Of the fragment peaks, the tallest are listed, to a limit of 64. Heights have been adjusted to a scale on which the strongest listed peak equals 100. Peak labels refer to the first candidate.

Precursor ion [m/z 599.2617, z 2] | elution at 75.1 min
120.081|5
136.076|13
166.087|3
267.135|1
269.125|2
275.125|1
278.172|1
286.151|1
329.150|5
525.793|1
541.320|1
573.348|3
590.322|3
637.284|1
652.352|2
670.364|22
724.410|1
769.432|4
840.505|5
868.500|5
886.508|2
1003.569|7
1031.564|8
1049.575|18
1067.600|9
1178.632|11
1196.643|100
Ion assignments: y1 = 166.087; y2 = 267.135; b2 = 275.125; b5 = 637.284; imm(F) = 120.081; imm(Y) = 136.076
Peptide: HHSFQMYTF
Confidence in the match: 0.90
Modifications: none
Calculated mass: 1196.5073 Da
Explained intensity: 11%
Backbone bonds with an ion: 4 of 8
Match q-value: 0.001
Source protein: Guanine nucleotide exchange factor VAV2 (VAV2, P52735)
Position in protein: 523-531
Protein's organism: Homo sapiens
Observed mass: 1196.509 Da
Stretches of unproven order: S3-Q5, M6-Y7
Further peaks fit a co-eluting peptide: ERIRDVVYF [z=2] - b2 = 286.151; y2 = 329.150; b5 = 670.364; b6 = 769.432; b7 = 868.500; b8 = 1031.564; y8 = 1067.600

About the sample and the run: organism=Homo sapiens. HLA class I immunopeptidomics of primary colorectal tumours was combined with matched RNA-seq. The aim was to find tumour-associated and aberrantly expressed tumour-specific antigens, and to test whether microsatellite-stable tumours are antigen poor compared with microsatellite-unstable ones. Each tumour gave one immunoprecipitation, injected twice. Recorded for this sample: material: primary tumor tissue (colon); clinical group: colorectal adenocarcinoma; extract: HLA class I peptides (W6/32 immunoprecipitation). These peptides were analyzed without prior protease digestion. MS/MS acquired on Orbitrap Ascend.